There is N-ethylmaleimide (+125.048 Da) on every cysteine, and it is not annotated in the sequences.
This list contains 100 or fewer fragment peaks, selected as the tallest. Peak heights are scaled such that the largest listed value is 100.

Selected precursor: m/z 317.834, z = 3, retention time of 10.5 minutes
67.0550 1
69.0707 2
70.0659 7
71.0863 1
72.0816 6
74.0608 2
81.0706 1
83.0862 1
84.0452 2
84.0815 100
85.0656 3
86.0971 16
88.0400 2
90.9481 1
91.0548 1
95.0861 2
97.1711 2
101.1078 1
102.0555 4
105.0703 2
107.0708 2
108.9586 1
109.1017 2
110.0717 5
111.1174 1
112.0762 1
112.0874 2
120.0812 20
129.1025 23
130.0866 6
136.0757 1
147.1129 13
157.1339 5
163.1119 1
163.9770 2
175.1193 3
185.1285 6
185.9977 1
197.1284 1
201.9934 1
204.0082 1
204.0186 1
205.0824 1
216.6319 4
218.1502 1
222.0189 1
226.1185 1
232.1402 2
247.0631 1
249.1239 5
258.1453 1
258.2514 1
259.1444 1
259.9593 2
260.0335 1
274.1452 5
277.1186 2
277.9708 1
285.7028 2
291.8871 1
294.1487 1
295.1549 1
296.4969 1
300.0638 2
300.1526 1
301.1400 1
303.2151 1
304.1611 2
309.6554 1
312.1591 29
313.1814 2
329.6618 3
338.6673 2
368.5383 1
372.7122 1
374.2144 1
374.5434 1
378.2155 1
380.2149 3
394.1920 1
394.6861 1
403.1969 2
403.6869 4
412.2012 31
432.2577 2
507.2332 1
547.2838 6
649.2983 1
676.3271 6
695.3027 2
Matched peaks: 147.1129 (y1), 74.0608 (y1^2), 432.2577 (y3), 216.6319 (y3^2), 547.2838 (y4), 274.1452 (y4^2), 676.3271 (y5), 338.6673 (y5^2), 412.2012 (y6^2), 403.1969 (b6^2), 129.1025 (y1-H2O), 130.0866 (y1-NH3), 258.1453 (y2-H2O), 329.6618 (y5-H2O^2), 403.6869 (y6-NH3^2), 259.1444 (b2-NH3), 394.1920 (b6-H2O^2), 394.6861 (b6-NH3^2), 101.1078 (a1), 312.1591 (precursor-NH3^3), 84.0452 (Imm-E-H2O), 84.0815 (Imm-K-NH3), 88.0400 (Imm-D), 102.0555 (Imm-E), 112.0874 (Imm-R-NH3), 120.0812 (Imm-F)
Matches: {"KFEDREK": 0.99}
Cleavages seen: 5 of 6 | From protein: Toutatis, isoform E (tou, A8DYA3) | Observed mass: 950.480 Da | Order not shown by the fragments: R5-E6

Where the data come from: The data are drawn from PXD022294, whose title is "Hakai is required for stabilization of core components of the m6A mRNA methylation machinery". The sample originates from Drosophila melanogaster. Conditions of this sample: strain: S2R+; material: cells; genotype: control knockdown (lacZ dsRNA). Enzyme used for proteolysis: trypsin. Instrument: Q Exactive Plus (fragmentation by HCD).